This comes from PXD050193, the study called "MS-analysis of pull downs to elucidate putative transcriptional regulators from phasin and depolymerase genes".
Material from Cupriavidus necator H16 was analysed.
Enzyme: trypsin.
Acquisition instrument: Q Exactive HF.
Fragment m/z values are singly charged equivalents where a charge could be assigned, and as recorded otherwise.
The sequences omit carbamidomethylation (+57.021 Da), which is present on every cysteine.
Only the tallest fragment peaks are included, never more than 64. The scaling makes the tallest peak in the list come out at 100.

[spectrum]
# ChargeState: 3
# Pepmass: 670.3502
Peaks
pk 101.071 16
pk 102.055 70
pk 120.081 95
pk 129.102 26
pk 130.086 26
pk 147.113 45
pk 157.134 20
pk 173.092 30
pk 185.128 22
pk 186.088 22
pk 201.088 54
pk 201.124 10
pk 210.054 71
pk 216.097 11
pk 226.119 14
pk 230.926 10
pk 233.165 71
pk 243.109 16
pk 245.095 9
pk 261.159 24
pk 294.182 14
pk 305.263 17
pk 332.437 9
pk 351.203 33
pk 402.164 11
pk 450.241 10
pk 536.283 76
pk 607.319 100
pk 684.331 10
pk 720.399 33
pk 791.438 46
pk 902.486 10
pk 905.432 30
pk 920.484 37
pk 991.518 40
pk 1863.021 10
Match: LFGSVTNADIAEALAGQGFK
Assignment confidence: 0.99
Modifications: none
Formula: C90H141N23O29
Explained intensity: 85%
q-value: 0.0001
Taxon: Cupriavidus necator
Precursor neutral mass: 2008.029 Da
Order not shown by the fragments: L1-F2, G3-D9, G16-Q17
Assigned peaks: 101.071 is Q immonium | 102.055 is E immonium | 120.081 is F immonium | 129.102 is y1-H2O | 130.086 is y1-NH3 | 147.113 is y1 | 157.134 is int. IA-CO | 173.092 is int. AE-CO | 185.128 is int. IA | 186.088 is int. NA | 201.088 is int. AE | 201.124 is int. VT | 216.097 is int. TN | 233.165 is a2 | 243.109 is int. GQG | 261.159 is b2 | 294.182 is y2 | 351.203 is y3 | 402.164 is int. TNAD | 536.283 is y5 | 607.319 is y6 | 720.399 is y7 | 791.438 is y8 | 905.432 is b9 | 920.484 is y9 | 991.518 is y10